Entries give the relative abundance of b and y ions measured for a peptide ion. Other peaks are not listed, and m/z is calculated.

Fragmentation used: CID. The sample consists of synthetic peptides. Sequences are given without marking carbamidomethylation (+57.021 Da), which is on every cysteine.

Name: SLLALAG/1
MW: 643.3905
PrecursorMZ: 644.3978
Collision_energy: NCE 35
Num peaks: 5
314.207 2 b3
385.245 9 b4
444.282 2 y5
498.329 41 b5
569.366 100 b6

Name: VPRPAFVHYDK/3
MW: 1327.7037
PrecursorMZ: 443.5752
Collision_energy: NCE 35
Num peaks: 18
147.113 2 y1
262.140 1 y2
281.635 12 y4^2+
331.169 5 y5^2+
334.698 3 b6^2+
384.232 2 b7^2+
404.703 3 y6^2+
425.203 13 y3
452.761 8 b8^2+
521.319 6 b5
534.293 2 b9^2+
562.262 18 y4
566.799 4 y9^2+
591.806 41 b10^2+
615.325 100 y10^2+
661.330 4 y5
668.388 18 b6
767.456 12 b7

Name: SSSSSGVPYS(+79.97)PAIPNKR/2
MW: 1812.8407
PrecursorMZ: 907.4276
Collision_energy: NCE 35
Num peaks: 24
303.214 1 y2
417.257 2 y3
493.189 3 b6
514.310 100 y4
563.276 8 y9^2+
592.257 11 b7
611.803 14 y10^2+
627.394 10 y5
661.337 5 y11^2+
689.848 3 y12^2+
698.431 3 y6
733.364 3 y13^2+
776.880 4 y14^2+
795.484 46 y7
820.396 6 y15^2+
852.373 3 b9
962.482 4 y8
1019.372 2 b10
1125.545 11 y9
1187.462 2 b12
1222.598 71 y10
1300.546 18 b13
1378.688 1 y12
1639.736 1 b16

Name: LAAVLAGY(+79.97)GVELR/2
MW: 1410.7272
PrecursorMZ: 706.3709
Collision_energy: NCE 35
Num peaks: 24
256.166 8 b3
288.203 9 y2
355.234 18 b4
417.246 16 y3
468.318 21 b5
516.314 5 y4
529.258 5 y9^2+
539.355 31 b6
573.336 27 y5
578.792 10 y10^2+
596.377 7 b7
614.310 9 y11^2+
649.829 2 y12^2+
816.365 15 y6
839.406 19 b8
873.387 100 y7
896.428 4 b9
944.424 81 y8
995.496 16 b10
1057.508 45 y9
1124.539 14 b11
1156.576 5 y10
1227.613 1 y11
1237.623 11 b12

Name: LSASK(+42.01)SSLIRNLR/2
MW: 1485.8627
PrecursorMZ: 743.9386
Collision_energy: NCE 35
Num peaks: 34
272.160 4 b3
288.203 13 y2
308.669 3 b6^2+
352.185 2 b7^2+
359.193 7 b4
392.761 4 y6^2+
402.246 38 y3
408.727 4 b8^2+
436.277 13 y7^2+
465.269 5 b9^2+
479.793 28 y8^2+
529.298 10 b5
543.319 9 b10^2+
558.347 17 y4
564.846 27 y9^2+
600.341 12 b11^2+
608.362 21 y10^2+
616.330 13 b6
643.881 35 y11^2+
656.883 14 b12^2+
671.431 20 y5
687.397 31 y12^2+
703.362 17 b7
784.515 12 y6
816.446 9 b8
871.547 9 y7
929.530 8 b9
958.579 14 y8
1085.631 41 b10
1128.685 5 y9
1199.674 39 b11
1215.717 3 y10
1286.754 2 y11
1312.758 100 b12

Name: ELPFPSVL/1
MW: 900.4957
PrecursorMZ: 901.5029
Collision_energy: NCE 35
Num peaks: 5
415.255 37 y4
487.255 1 b4
659.376 100 y6
671.340 2 b6
770.408 36 b7

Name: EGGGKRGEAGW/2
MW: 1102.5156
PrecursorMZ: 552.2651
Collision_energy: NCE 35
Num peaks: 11
205.097 18 y1
262.119 18 y2
333.156 6 y3
450.220 47 b10^2+
459.233 59 y9^2+
487.744 100 y10^2+
585.310 6 b6
675.321 12 y6
771.374 18 b8
842.411 12 b9
899.433 18 b10

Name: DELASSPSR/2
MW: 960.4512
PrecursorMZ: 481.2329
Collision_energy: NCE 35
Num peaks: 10
245.077 53 b2
358.161 56 b3
359.204 42 y3
429.198 69 b4
446.236 38 y4
516.230 21 b5
533.268 100 y5
603.262 9 b6
604.305 89 y6
717.389 49 y7